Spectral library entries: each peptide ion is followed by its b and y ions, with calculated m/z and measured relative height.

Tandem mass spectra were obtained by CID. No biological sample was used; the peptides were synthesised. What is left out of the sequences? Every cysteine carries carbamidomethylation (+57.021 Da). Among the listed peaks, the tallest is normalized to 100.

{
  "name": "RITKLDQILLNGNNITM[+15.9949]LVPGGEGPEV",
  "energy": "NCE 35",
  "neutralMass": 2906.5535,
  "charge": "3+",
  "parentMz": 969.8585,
  "peaks": [[306.713, 1, "b5^2"], [344.182, 1, "y3"], [364.227, 1, "b6^2"], [371.240, 1, "b3"], [401.203, 2, "y4"], [428.256, 1, "b7^2"], [499.335, 1, "b4"], [530.246, 1, "y5"], [541.340, 2, "b9^2"], [587.267, 1, "y6"], [597.882, 2, "b10^2"], [612.419, 1, "b5"], [644.289, 1, "y7"], [654.904, 1, "b11^2"], [683.414, 1, "b12^2"], [727.446, 1, "b6"], [740.436, 1, "b13^2"], [741.341, 57, "y8"], [797.457, 1, "b14^2"], [840.410, 5, "y9"], [853.999, 2, "b15^2"], [855.505, 1, "b7"], [904.523, 2, "b16^2"], [953.494, 2, "y10"], [978.041, 1, "b17^2"], [1034.583, 7, "b18^2"], [1081.673, 1, "b9"], [1084.117, 100, "b19^2"], [1100.529, 1, "y11"], [1189.665, 2, "b22^2"], [1194.757, 1, "b10"], [1201.577, 2, "y12"], [1254.186, 10, "b23^2"], [1269.168, 1, "y24^2"], [1282.697, 6, "b24^2"], [1308.800, 1, "b11"], [1314.661, 1, "y13"], [1395.745, 1, "b26^2"], [1428.704, 1, "y14"], [1479.864, 1, "b13"], [1542.747, 1, "y15"], [1593.907, 1, "b14"], [1599.768, 1, "y16"], [1713.811, 1, "y17"], [1808.039, 1, "b16"], [1826.895, 1, "y18"], [1939.979, 1, "y19"]]
}

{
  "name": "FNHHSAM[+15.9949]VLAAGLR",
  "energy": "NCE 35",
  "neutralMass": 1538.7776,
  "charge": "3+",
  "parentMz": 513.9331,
  "peaks": [[173.116, 3, "y3^2"], [175.119, 9, "y1"], [200.092, 2, "b3^2"], [244.153, 3, "y5^2"], [262.119, 5, "b2"], [288.203, 12, "y2"], [312.138, 3, "b5^2"], [345.224, 21, "y3"], [347.656, 9, "b6^2"], [350.229, 3, "y7^2"], [399.178, 9, "b3"], [416.262, 38, "y4"], [421.174, 26, "b7^2"], [423.747, 8, "y8^2"], [459.266, 9, "y9^2"], [470.708, 100, "b8^2"], [487.299, 99, "y5"], [502.781, 42, "y10^2"], [527.250, 63, "b9^2"], [536.236, 3, "b4"], [562.769, 45, "b10^2"], [571.311, 10, "y11^2"], [598.287, 19, "b11^2"], [600.383, 37, "y6"], [623.268, 5, "b5"], [626.798, 8, "b12^2"], [639.840, 22, "y12^2"], [694.306, 5, "b6"], [699.451, 15, "y7"], [841.341, 6, "b7"], [846.487, 4, "y8"], [917.524, 1, "y9"], [940.409, 6, "b8"], [1004.556, 1, "y10"], [1053.493, 1, "b9"]]
}

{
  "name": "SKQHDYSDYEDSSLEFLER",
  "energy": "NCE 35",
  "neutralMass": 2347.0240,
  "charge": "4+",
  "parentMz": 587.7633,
  "peaks": [[175.119, 4, "y1"], [199.431, 1, "b5^3"], [209.126, 1, "y3^2"], [216.134, 1, "b2"], [241.130, 1, "b4^2"], [282.661, 16, "y4^2"], [282.796, 16, "b7^3"], [298.643, 1, "b5^2"], [304.162, 26, "y2"], [321.139, 1, "b8^3"], [344.193, 1, "b3"], [347.182, 8, "y5^2"], [375.493, 1, "b9^3"], [380.175, 1, "b6^2"], [403.724, 15, "y6^2"], [417.246, 39, "y3"], [418.507, 8, "b10^3"], [423.691, 1, "b7^2"], [447.240, 3, "y7^2"], [456.849, 3, "b11^3"], [481.204, 9, "b8^2"], [481.252, 9, "b4"], [485.860, 5, "b12^3"], [490.756, 4, "y8^2"], [548.269, 3, "y9^2"], [552.565, 11, "b14^3"], [562.736, 5, "b9^2"], [564.314, 78, "y4"], [595.580, 12, "b15^3"], [596.279, 2, "b5"], [627.257, 6, "b10^2"], [668.953, 1, "y16^3"], [682.297, 8, "b17^3"], [684.771, 11, "b11^2"], [693.357, 65, "y5"], [694.322, 33, "y11^2"], [725.311, 14, "b18^3"], [728.287, 15, "b12^2"], [751.836, 2, "y12^2"], [754.338, 14, "y18^3"], [759.342, 1, "b6"], [771.803, 100, "b13^2"], [795.352, 1, "y13^2"], [806.441, 9, "y6"], [828.345, 70, "b14^2"], [846.374, 1, "b7"], [876.884, 1, "y14^2"], [892.866, 77, "b15^2"], [893.473, 77, "y7"], [934.397, 1, "y15^2"], [961.401, 1, "b8"], [966.400, 20, "b16^2"], [980.505, 1, "y8"], [1002.927, 1, "y16^2"], [1022.942, 1, "b17^2"], [1066.956, 1, "y17^2"], [1095.532, 1, "y9"], [1124.464, 1, "b9"], [1368.534, 1, "b11"], [1387.638, 1, "y11"]]
}

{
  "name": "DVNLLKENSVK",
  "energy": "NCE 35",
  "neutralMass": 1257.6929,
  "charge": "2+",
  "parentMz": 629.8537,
  "peaks": [[215.103, 9, "b2"], [246.181, 3, "y2"], [329.146, 49, "b3"], [333.213, 4, "y3"], [342.208, 2, "b6^2"], [352.701, 1, "y6^2"], [409.243, 1, "y7^2"], [442.230, 45, "b4"], [447.256, 21, "y4"], [463.751, 1, "b8^2"], [465.785, 5, "y8^2"], [507.267, 4, "b9^2"], [522.806, 86, "y9^2"], [555.314, 18, "b5"], [572.340, 94, "y10^2"], [576.299, 50, "y5"], [683.409, 2, "b6"], [704.394, 84, "y6"], [812.451, 15, "b7"], [817.478, 100, "y7"], [926.494, 6, "b8"], [930.562, 30, "y8"], [1013.526, 11, "b9"], [1044.605, 22, "y9"], [1112.595, 13, "b10"]]
}

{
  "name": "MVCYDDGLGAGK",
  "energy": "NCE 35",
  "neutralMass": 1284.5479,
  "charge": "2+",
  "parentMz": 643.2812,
  "peaks": [[204.134, 4, "y2"], [231.116, 11, "b2"], [275.171, 2, "y3"], [332.193, 9, "y4"], [366.680, 1, "y8^2"], [391.147, 21, "b3"], [445.277, 2, "y5"], [502.298, 8, "y6"], [528.227, 100, "y10^2"], [554.210, 6, "b4"], [577.761, 14, "y11^2"], [617.325, 9, "y7"], [669.237, 5, "b5"], [732.352, 21, "y8"], [784.264, 10, "b6"], [841.286, 1, "b7"], [895.416, 44, "y9"], [954.370, 5, "b8"], [1011.391, 2, "b9"], [1055.446, 73, "y10"], [1082.428, 8, "b10"], [1139.450, 2, "b11"], [1154.515, 3, "y11"]]
}

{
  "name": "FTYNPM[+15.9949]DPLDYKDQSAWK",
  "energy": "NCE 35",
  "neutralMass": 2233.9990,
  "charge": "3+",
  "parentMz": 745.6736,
  "peaks": [[246.134, 1, "y4^2"], [249.123, 4, "b2"], [310.164, 1, "y5^2"], [333.192, 1, "y2"], [404.229, 1, "y3"], [412.187, 1, "b3"], [431.725, 1, "y7^2"], [491.261, 1, "y4"], [513.256, 8, "y8^2"], [526.230, 8, "b4"], [570.770, 14, "y9^2"], [619.320, 3, "y5"], [623.282, 1, "b5"], [627.312, 1, "y10^2"], [675.838, 20, "y11^2"], [733.352, 10, "y12^2"], [734.347, 11, "y6"], [751.337, 1, "b12^2"], [770.318, 1, "b6"], [806.869, 2, "y13^2"], [808.851, 1, "b13^2"], [855.396, 100, "y14^2"], [862.442, 1, "y7"], [885.345, 4, "b7"], [912.417, 33, "y15^2"], [916.396, 1, "b15^2"], [951.914, 1, "b16^2"], [982.398, 1, "b8"], [993.949, 65, "y16^2"], [1025.505, 1, "y8"], [1044.473, 5, "y17^2"], [1095.482, 1, "b9"], [1140.532, 1, "y9"], [1210.509, 2, "b10"], [1253.616, 1, "y10"], [1350.669, 1, "y11"], [1465.696, 1, "y12"], [1501.667, 1, "b12"]]
}

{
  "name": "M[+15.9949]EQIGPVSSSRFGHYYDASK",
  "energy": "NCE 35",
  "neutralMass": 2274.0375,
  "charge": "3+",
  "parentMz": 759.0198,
  "peaks": [[234.145, 1, "y2"], [277.085, 5, "b2"], [292.140, 1, "y5^2"], [305.182, 3, "y3"], [405.144, 14, "b3"], [420.209, 1, "y4"], [442.201, 1, "y7^2"], [518.228, 9, "b4"], [544.246, 1, "y9^2"], [575.249, 3, "b5"], [583.272, 2, "y5"], [622.296, 1, "y10^2"], [665.812, 2, "y11^2"], [668.322, 1, "b12^2"], [672.302, 3, "b6"], [696.832, 1, "b13^2"], [709.328, 4, "y12^2"], [746.336, 2, "y6"], [752.844, 4, "y13^2"], [765.362, 1, "b14^2"], [771.371, 1, "b7"], [850.905, 27, "y15^2"], [858.403, 1, "b8"], [879.416, 100, "y16^2"], [883.394, 1, "y7"], [928.425, 2, "b16^2"], [935.958, 48, "y17^2"], [940.416, 2, "y8"], [945.435, 1, "b9"], [985.939, 9, "b17^2"], [999.987, 27, "y18^2"], [1021.457, 1, "b18^2"], [1032.467, 1, "b10"], [1064.973, 5, "b19^2"], [1087.484, 1, "y9"], [1188.568, 1, "b11"], [1243.585, 1, "y10"], [1330.617, 1, "y11"], [1335.636, 1, "b12"], [1392.658, 1, "b13"], [1417.650, 1, "y12"], [1504.682, 1, "y13"], [1700.803, 1, "y15"]]
}

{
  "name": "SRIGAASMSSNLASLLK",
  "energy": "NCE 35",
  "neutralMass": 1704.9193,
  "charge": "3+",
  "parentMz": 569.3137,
  "peaks": [[179.116, 1, "b3^2"], [187.144, 1, "y3^2"], [207.627, 1, "b4^2"], [243.145, 2, "b5^2"], [244.140, 3, "b2"], [260.197, 10, "y2"], [266.179, 1, "y5^2"], [278.664, 1, "b6^2"], [322.180, 6, "b7^2"], [357.224, 2, "b3"], [373.281, 13, "y3"], [379.742, 4, "y7^2"], [387.700, 22, "b8^2"], [414.246, 3, "b4"], [423.258, 8, "y8^2"], [431.216, 15, "b9^2"], [460.313, 44, "y4"], [466.774, 13, "y9^2"], [474.732, 13, "b10^2"], [485.283, 6, "b5"], [531.350, 61, "y5"], [531.753, 61, "b11^2"], [532.294, 33, "y10^2"], [556.320, 22, "b6"], [575.810, 4, "y11^2"], [588.296, 37, "b12^2"], [611.329, 6, "y12^2"], [623.814, 44, "b13^2"], [643.352, 14, "b7"], [644.434, 24, "y6"], [667.330, 13, "b14^2"], [675.358, 5, "y14^2"], [723.872, 16, "b15^2"], [731.900, 8, "y15^2"], [758.477, 21, "y7"], [774.393, 13, "b8"], [780.414, 100, "b16^2"], [809.951, 2, "y16^2"], [845.509, 15, "y8"], [861.425, 2, "b9"], [932.541, 23, "y9"], [948.457, 2, "b10"], [1062.500, 1, "b11"], [1063.582, 2, "y10"], [1150.614, 1, "y11"], [1246.621, 1, "b13"]]
}